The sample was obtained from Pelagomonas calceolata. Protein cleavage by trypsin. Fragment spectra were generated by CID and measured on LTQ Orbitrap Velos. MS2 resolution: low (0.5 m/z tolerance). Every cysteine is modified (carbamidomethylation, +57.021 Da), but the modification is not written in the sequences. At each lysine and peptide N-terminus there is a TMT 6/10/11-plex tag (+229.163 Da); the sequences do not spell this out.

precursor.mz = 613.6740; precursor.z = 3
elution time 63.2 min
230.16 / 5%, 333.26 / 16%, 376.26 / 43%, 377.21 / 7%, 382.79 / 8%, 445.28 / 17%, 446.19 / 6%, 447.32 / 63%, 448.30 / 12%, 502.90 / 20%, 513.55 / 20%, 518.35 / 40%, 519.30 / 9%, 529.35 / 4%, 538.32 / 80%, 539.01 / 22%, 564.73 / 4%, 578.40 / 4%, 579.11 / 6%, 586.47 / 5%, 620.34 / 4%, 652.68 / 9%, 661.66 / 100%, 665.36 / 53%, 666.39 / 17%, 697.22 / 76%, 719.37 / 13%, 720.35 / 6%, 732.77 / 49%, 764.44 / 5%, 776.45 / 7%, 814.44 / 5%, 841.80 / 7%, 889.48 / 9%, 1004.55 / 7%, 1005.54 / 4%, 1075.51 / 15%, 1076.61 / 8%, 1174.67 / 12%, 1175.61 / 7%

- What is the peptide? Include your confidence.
  1. NFEVGLDAVM(ox)AAK - 0.99

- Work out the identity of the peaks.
  661.66  b10++
538.32  b8++
697.22  b11++
447.32  y2+
665.36  y4+
732.77  b12++
376.26  y1+
518.35  y3+
502.90  b7++
445.28  b6++
666.39  y4+ M+1
333.26  y4++
1075.51  b8+
719.37  b4+
448.30  y2+ M+1
1174.67  b9+
889.48  b6+
519.30  y3+ M+1
382.79  y5++
1076.61  b8+ M+1
377.21  y1+ M+1
1004.55  b7+
776.45  b5+
1175.61  b9+ M+1
720.35  b4+ M+1
764.44  y5+
1005.54  b7+ M+1
529.35  b8-H2O++
620.34  b3+

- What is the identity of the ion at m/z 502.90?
  Ion: b7++. m/z: 502.90. Corresponds to the first 7 residues (NFEVGLD), charge 2+.